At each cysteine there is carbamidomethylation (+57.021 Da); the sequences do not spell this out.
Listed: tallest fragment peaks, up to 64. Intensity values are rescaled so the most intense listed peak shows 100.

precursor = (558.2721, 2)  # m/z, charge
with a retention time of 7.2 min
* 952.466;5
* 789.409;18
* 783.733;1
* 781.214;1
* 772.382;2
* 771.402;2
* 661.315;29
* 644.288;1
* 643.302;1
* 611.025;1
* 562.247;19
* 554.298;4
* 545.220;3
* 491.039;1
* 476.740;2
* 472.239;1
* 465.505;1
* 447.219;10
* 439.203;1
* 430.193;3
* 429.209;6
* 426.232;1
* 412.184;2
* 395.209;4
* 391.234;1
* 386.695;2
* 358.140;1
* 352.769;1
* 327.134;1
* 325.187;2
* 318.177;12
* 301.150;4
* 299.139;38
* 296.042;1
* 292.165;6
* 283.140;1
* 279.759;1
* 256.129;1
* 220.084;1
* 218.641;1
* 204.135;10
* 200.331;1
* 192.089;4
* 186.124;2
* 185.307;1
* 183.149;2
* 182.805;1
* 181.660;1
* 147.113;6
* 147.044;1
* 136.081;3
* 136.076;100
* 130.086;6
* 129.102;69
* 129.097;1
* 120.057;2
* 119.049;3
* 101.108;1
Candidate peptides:
  YYKVDENGK 99%
Mods: none; Calculated mass: 1114.5295 Da; Mass error: +0.1 ppm; Matched intensity: 90%; Measured neutral mass: 1114.530 Da
Peak labels: 101.108 (immonium K); 129.102 (y1-H2O); 130.086 (y1-NH3); 136.076 (immonium Y); 147.113 (y1); 186.124 (y2-H2O); 204.135 (y2); 292.165 (int YK); 299.139 (a2); 301.150 (y3-NH3); 318.177 (y3); 327.134 (b2); 386.695 (y7-NH3(2+)); 391.234 (int YKV); 395.209 (y7(2+)); 429.209 (y4-H2O); 430.193 (y4-NH3); 447.219 (y4); 472.239 (int KVDE); 476.740 (y8(2+)); 545.220 (y5-NH3); 554.298 (b4); 562.247 (y5); 643.302 (y6-H2O); 644.288 (y6-NH3); 661.315 (y6); 771.402 (y7-H2O); 772.382 (y7-NH3); 789.409 (y7); 952.466 (y8)

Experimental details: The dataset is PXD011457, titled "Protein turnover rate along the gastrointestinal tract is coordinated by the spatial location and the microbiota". Taxonomy: Mus musculus. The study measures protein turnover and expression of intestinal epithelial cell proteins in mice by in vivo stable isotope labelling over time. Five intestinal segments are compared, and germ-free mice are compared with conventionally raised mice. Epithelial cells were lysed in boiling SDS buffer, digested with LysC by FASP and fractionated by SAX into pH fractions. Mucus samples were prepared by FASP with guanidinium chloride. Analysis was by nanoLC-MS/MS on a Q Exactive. The sample: fraction: SAX fraction pH 3. Fragmentation = HCD.